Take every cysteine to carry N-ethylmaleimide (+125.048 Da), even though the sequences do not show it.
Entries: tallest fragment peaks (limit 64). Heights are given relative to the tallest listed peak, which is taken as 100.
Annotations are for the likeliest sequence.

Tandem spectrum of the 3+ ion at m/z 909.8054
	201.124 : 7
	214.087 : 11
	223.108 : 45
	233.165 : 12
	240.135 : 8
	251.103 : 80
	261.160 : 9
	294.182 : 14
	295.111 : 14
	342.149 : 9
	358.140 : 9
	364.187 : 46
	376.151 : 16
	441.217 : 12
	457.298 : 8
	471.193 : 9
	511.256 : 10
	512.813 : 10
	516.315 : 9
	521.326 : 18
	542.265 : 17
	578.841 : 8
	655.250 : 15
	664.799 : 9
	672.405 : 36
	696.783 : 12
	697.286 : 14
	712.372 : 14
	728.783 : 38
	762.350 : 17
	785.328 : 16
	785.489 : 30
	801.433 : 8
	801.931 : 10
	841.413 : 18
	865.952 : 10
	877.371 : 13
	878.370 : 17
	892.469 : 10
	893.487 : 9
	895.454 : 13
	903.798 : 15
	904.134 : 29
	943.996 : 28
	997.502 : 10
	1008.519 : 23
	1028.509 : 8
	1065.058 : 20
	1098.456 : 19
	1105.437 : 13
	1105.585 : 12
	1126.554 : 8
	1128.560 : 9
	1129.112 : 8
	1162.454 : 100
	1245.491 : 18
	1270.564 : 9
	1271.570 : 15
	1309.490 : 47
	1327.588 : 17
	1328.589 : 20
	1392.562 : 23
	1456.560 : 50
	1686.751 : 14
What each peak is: y4 = 516.315, y6 +GV = 672.405, y7 +L = 785.489, y8²⁺ +K = 457.298, y9²⁺ +Q = 521.326, y10²⁺ +D = 578.841, y14²⁺ = 801.433, y15²⁺ +E = 865.952, y17²⁺ +GV = 943.996, y18²⁺ +E = 1008.519, y19²⁺ +L = 1065.058, y20²⁺ +K = 1129.112, b2 +CI = 342.149, b3 +E = 471.193, b5 +KL = 712.372, b6 +E = 841.413, b8 +GV = 997.502, b9 +E = 1126.554, b14 = 1686.751, b17²⁺ +QKL = 1028.509, y9-NH3²⁺ = 512.813, p-H2O³⁺ = 903.798, p-NH3³⁺ = 904.134, y14²⁺ isotope = 801.931
Proposed peptide: CIEKLEGVETTNEDQKLGVEIVR, near certain
Modifications: only the fixed ones; Molecular formula: C116H195N31O42S; Precursor error: +5.4 ppm; Matched intensity: 30%; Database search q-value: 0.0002; Order not shown by the fragments: C1-I2, G7-V8, T10-E13, G18-V19, E20-R23
Likely co-fragmented peptide: SYIFM[Oxidation]GCDGYTM[Oxidation]FK, 2+, precursor 910.37. Ions: b2 = 251.103, y2 = 294.182, b3 = 364.187, y3 = 441.217, b4 = 511.256, y4 = 542.265, y6 = 762.350, y8 = 1105.437, y9 = 1162.454, y10 = 1309.490, y11 = 1456.560

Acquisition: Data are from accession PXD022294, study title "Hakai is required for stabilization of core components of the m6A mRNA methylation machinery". The biological material was derived from Drosophila melanogaster. Enzymatic digestion was performed using trypsin. Mass spectrometer: Q Exactive Plus. Fragmentation method: HCD.